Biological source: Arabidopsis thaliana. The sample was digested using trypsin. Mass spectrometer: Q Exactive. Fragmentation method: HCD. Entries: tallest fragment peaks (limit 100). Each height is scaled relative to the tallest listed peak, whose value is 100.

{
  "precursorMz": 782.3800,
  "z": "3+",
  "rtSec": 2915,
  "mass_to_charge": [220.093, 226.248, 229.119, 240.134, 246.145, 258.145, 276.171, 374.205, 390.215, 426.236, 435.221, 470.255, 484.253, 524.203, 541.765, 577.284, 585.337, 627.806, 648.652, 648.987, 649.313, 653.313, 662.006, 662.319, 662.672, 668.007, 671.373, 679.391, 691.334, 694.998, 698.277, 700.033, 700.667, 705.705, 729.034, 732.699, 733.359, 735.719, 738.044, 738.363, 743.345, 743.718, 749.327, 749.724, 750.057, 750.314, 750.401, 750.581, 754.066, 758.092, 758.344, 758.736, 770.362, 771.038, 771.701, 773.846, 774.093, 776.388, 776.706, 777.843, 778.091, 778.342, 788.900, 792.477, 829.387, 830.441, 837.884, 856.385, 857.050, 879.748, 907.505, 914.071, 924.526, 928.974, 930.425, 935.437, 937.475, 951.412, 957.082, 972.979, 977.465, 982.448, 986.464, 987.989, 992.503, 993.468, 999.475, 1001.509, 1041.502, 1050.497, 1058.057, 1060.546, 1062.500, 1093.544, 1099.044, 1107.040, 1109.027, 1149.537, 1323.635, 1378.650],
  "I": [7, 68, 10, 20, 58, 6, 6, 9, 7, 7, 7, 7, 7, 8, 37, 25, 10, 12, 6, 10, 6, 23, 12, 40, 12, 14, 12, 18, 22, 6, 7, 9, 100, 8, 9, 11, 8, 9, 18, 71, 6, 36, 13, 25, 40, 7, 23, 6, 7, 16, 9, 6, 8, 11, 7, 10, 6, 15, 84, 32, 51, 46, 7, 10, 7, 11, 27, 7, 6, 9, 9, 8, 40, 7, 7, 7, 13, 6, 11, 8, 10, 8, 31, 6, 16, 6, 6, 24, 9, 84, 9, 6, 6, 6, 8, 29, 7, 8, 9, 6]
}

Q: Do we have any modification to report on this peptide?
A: Yes, this peptide carries phosphorylation on S14.

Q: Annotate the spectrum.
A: 229.119 -> y2-NH3+, 240.134 -> b3-NH3+, 246.145 -> y2+, 258.145 -> VGT internal, 374.205 -> y3+, 426.236 -> PSIQ internal, 470.255 -> y4-NH3+, 484.253 -> b10++, 541.765 -> b11++, 577.284 -> b12++, 585.337 -> b6+, 627.806 -> b13++, 662.319 -> b14-H3PO4++, 671.373 -> y6+, 679.391 -> PRPSIQ internal, 749.724 -> parent-H3PO4+++, 750.057 -> parent-H3PO4+++ iso1, 758.344 -> y13++, 776.388 -> parent-H2O+++, 776.706 -> parent-NH3+++, 788.900 -> b16-H3PO4++, 830.441 -> b9+, 837.884 -> b16++, 907.505 -> y8-NH3+, 924.526 -> y8+, 930.425 -> y17++, 937.475 -> b19-H3PO4++, 977.465 -> b19-H2O++, 986.464 -> b19++, 1001.509 -> b20-H3PO4++, 1041.502 -> b20-H2O++, 1050.497 -> b20++, 1058.057 -> b21-H3PO4++, 1107.040 -> b21++, 1109.027 -> y21++, 1323.635 -> b14-H3PO4+, 1378.650 -> y12+

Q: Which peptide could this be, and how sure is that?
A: KGATQVGTSHDATS[+79.9663]PRPSIQLN
Match confidence: very high

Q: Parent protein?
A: MLO-like protein 15 (MLO15, O80580), residues 451 to 472 (not unique: other genes encoding it, 1).

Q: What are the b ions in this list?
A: b6, b9, b10, b11, b12, b13, b16, b19, b20 and b21.

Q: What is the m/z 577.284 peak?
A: The ion b12++ accounts for m/z 577.284: the first 12 residues (KGATQVGTSHDA), charge 2+.

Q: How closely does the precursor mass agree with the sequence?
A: The m/z calculates to 782.3797, so the error is +0.4 ppm.